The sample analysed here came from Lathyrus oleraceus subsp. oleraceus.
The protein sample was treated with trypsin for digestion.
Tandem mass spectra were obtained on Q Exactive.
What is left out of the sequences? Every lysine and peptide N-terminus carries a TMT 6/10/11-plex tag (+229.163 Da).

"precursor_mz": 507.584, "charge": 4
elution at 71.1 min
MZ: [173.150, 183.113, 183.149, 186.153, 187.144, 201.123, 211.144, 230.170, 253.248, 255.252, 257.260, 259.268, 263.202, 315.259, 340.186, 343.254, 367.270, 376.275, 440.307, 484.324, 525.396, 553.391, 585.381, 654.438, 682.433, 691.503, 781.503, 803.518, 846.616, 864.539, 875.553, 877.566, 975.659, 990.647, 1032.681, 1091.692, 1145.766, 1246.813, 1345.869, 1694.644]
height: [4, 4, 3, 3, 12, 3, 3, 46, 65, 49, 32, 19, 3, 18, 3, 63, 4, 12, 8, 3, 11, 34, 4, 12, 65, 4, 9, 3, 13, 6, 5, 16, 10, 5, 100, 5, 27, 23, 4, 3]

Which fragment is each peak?
376.275 y1+ +K, 367.270 y2++ +K, 846.616 y3+ +L, 975.659 y4+ +E, 1032.681 y5+ +G, 1145.766 y6+ +I, 1246.813 y7+ +T, 1345.869 y8+ +V, 343.254 b1+ +L, 440.307 b2+ +P, 553.391 b3+ +I, 682.433 b4+ +E, 781.503 b5+ +V, 864.539 b6-H2O+, 315.259 a1+, 525.396 a3+, 654.438 a4+, 183.113 internal-VT-H2O, 183.149 internal-PI-CO, 201.123 internal-VT, 211.144 internal-PI, 340.186 internal-PIE, 230.170 tag ion

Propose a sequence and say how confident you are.
LPIEVTIGELKK - almost certain

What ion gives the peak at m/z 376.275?
Identity of m/z 376.275: y1+ - the last residue (K), charge 1+.